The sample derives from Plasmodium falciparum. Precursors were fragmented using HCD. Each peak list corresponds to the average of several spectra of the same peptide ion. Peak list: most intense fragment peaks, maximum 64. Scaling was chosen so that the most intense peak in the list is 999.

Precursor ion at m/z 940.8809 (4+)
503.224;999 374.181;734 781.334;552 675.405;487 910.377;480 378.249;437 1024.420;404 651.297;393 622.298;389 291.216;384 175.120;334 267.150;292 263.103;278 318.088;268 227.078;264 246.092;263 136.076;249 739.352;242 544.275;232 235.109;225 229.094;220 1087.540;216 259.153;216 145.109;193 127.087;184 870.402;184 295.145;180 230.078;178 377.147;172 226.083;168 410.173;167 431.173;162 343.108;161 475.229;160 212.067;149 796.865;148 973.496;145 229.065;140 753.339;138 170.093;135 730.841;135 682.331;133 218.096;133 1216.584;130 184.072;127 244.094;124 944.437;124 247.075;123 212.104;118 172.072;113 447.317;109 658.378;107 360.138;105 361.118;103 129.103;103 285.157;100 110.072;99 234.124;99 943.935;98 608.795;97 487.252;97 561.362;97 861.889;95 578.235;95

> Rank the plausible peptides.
{"[iTRAQ4plex]-NDEFMENMNNMDFFFDNFENS[Phospho]NDNNK[iTRAQ4plex]R": "99%"}

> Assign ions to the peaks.
175.120 y1; 447.317 y2; 561.362 y3; 675.405 y4; 259.153 b1; 374.181 b2; 503.224 b3; 781.334 b5; 910.377 b6; 1024.420 b7; 658.378 y4-NH3; 973.496 y7-H3PO4; 487.252 y7-H3PO4 2+; 1087.540 y8-H3PO4; 544.275 y8-H3PO4 2+; 1216.584 y9-H3PO4; 608.795 y9-H3PO4 2+; 682.331 y10-H3PO4 2+; 739.352 y11-H3PO4 2+; 796.865 y12-H3PO4 2+; 870.402 y13-H3PO4 2+; 943.935 y14-H3PO4 2+; 475.229 a3; 753.339 a5; 218.096 NM-CO internal; 226.083 EN-H2O internal; 229.094 NN internal; 230.078 DN internal; 235.109 DF-CO internal; 244.094 EN internal; 246.092 NM internal; 247.075 MD internal; 263.103 DF internal; 267.150 FF-CO internal; 295.145 FF internal; 360.138 NMN internal; 361.118 NMD internal; 377.147 FDN internal; 410.173 DFF internal; 145.109 intact tag; 944.437 y14-H3PO4 2+ M+1